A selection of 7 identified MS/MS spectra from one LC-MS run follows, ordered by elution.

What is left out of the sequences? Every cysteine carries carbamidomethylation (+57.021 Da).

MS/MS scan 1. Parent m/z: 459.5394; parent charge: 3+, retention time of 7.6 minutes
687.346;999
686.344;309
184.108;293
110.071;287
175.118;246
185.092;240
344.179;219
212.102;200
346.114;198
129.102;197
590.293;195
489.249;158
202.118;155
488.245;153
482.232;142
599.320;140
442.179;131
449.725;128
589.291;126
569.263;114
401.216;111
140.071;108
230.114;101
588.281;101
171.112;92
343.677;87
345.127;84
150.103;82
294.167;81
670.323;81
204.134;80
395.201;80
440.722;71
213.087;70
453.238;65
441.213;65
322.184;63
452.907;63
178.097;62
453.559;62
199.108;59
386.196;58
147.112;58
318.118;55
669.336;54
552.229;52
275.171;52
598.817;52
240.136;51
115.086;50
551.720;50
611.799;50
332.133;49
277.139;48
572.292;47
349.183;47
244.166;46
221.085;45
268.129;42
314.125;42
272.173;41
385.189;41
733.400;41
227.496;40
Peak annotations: 110.071: imm(H); 175.118: y1; 185.092: b3-NH3++; 240.136: b2-H2O; 322.184: y2; 386.196: b3; 551.720: y8-NH3++; 588.281: y4
Top hit: EKQDQCHEFR, 90%
Monoisotopic mass: 1375.5939 Da

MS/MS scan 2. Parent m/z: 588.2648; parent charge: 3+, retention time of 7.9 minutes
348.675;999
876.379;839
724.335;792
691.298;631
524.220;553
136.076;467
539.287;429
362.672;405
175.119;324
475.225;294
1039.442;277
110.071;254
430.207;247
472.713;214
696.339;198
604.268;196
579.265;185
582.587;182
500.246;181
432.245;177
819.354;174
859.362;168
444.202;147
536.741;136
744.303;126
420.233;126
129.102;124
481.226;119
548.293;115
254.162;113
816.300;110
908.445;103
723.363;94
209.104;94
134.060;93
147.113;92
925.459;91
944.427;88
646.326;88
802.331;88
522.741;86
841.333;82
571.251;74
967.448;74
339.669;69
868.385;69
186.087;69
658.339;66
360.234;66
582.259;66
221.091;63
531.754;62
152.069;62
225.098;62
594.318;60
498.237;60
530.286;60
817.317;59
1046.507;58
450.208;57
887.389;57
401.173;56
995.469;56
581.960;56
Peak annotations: 110.071: imm(H); 136.076: imm(Y); 175.119: y1; 186.087: internal GQ; 221.091: internal YG; 225.098: internal SH; 362.672: b6++; 401.173: y3-NH3; 444.202: b7++; 472.713: b8++; 475.225: y4; 500.246: b4; 536.741: b9++; 571.251: b10-H2O++; 582.259: precursor-H2O+++; 582.587: precursor-NH3+++; 604.268: y5; 691.298: y6; 696.339: a6; 724.335: b6; 802.331: y7-NH3; 819.354: y7; 876.379: y8; 944.427: b8; 1039.442: y9
Top hit: LDRDSHYGQSEGQDR, 99%
Monoisotopic mass: 1761.7667 Da

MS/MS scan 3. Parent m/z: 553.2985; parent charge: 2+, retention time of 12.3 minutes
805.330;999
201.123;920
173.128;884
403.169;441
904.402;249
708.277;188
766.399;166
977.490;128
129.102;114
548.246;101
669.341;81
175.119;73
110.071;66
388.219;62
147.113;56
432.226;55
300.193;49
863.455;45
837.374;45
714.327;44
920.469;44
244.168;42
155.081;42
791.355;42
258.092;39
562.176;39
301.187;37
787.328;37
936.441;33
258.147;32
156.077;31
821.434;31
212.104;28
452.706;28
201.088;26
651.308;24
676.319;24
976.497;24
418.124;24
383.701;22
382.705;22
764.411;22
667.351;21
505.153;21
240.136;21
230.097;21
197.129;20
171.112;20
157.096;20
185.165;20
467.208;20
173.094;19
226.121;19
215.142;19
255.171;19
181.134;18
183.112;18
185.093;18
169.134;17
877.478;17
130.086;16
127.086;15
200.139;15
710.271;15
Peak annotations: 175.119: y1; 226.121: b3-NH3; 383.701: y6++; 432.226: y7++; 669.341: y5; 766.399: y6; 863.455: y7; 920.469: y8; 977.490: y9
Top hit: KGGPPPPNWR, 90%
Monoisotopic mass: 1104.5829 Da

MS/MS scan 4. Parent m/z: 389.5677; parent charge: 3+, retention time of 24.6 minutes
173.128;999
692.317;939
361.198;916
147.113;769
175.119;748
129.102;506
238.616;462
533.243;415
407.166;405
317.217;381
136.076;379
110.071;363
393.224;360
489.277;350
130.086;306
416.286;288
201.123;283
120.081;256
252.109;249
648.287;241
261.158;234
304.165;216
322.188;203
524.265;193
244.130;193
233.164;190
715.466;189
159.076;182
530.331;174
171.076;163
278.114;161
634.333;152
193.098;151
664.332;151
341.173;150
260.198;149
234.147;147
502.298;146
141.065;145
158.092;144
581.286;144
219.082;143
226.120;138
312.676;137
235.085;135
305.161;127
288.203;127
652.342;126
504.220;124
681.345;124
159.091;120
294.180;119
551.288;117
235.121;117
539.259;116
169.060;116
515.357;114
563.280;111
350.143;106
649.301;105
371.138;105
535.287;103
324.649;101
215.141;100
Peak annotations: 110.071: imm(H); 129.102: y1-H2O; 130.086: y1-NH3; 147.113: y1; 173.128: a2; 201.123: b2; 260.198: y2; 317.217: y3; 416.286: y4; 515.357: y5; 539.259: b5; 634.333: b6-H2O; 652.342: b6; 715.466: y7
Top hit: SINHSLVVGLK, 99%
Monoisotopic mass: 1165.6819 Da

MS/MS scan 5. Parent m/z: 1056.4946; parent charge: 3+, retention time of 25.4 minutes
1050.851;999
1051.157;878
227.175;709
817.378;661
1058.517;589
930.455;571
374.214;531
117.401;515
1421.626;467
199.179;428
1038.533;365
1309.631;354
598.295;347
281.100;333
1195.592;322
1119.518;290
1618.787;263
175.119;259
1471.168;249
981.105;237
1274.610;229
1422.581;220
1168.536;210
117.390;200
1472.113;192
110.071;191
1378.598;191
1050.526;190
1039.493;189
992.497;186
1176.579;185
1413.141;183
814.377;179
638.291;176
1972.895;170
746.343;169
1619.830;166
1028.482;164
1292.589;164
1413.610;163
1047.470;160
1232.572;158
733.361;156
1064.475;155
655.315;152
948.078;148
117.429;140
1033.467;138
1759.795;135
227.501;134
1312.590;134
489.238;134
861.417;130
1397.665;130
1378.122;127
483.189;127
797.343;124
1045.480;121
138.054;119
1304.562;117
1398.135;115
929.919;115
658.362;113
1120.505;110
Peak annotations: 110.071: imm(H); 175.119: y1; 199.179: a2; 227.175: b2; 374.214: y3; 489.238: y4; 598.295: y10++; 655.315: y11++; 746.343: y6; 814.377: b14-H2O++; 817.378: y7; 929.919: b16++; 930.455: y8; 948.078: y24+++; 981.105: y25+++; 1058.517: y9; 1119.518: b19++; 1168.536: y20++; 1195.592: y10; 1232.572: y21++; 1274.610: b11; 1292.589: y11-NH3; 1309.631: y11; 1312.590: y22++; 1378.122: y23++; 1421.626: y24++; 1471.168: y25++; 1759.795: b15; 1972.895: b17
Top hit: LLVSMCQGNRDENQNVNHQLAQEDAQR, 99%
Monoisotopic mass: 3166.4632 Da

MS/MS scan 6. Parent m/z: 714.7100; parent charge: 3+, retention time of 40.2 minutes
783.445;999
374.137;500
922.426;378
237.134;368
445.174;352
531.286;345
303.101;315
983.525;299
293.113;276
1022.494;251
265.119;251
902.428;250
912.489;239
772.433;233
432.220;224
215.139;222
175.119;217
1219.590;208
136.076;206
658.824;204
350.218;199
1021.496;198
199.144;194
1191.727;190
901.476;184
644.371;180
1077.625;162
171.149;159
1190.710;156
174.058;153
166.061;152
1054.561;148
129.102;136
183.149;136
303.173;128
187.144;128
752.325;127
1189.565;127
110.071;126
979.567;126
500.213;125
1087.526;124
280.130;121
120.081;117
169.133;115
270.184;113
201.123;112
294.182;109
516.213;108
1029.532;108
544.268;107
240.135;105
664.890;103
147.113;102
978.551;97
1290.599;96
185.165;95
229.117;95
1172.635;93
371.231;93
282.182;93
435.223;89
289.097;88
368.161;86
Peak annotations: 110.071: imm(H); 120.081: imm(F); 129.102: y1-H2O; 136.076: imm(Y); 147.113: y1; 240.135: b2-H2O; 282.182: b5-H2O++; 294.182: y2; 371.231: b3; 902.428: y7; 1077.625: b11; 1290.599: y11
Top hit: EKLPLAISPAGYPCDHVFK, 90%
Monoisotopic mass: 2141.0979 Da

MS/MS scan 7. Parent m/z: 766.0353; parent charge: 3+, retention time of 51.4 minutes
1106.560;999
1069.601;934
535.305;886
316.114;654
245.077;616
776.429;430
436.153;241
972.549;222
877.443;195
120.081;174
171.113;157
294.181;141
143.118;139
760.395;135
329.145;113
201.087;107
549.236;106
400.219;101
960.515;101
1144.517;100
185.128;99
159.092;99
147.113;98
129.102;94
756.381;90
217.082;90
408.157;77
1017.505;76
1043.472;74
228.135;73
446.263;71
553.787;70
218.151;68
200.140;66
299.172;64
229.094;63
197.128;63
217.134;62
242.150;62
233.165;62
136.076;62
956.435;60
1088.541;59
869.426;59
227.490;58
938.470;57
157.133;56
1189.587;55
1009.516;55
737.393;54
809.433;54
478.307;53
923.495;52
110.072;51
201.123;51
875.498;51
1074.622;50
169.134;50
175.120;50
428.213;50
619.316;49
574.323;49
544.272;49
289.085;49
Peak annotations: 129.102: y1-H2O; 136.076: imm(Y); 143.118: a2; 147.113: y1; 159.092: imm(W); 171.113: b2; 242.150: b3; 299.172: b4; 446.263: y4; 574.323: y5; 760.395: y6; 960.515: y8
Top hit: AVAGYTDPCSGGSLSLWQAVEK, 90%
Monoisotopic mass: 2295.0841 Da
Another precursor seems to contribute: DEAFPPVPQSLGFK, charge 2, m/z 766.39; its peaks: 245.077: b2; 294.181: y2; 316.114: b3; 776.429: y7; 875.498: y8; 972.549: y9; 1069.601: y10

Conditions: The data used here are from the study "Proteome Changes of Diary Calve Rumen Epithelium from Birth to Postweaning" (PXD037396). Derived from Bos taurus. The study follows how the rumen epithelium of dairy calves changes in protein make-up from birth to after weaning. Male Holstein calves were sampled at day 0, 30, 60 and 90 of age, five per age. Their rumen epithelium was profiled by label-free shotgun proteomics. Sample conditions: strain: Holstein; material: rumen epithelium. Peptides were generated by digestion with trypsin. Spectra were recorded on Q Exactive HF using HCD fragmentation.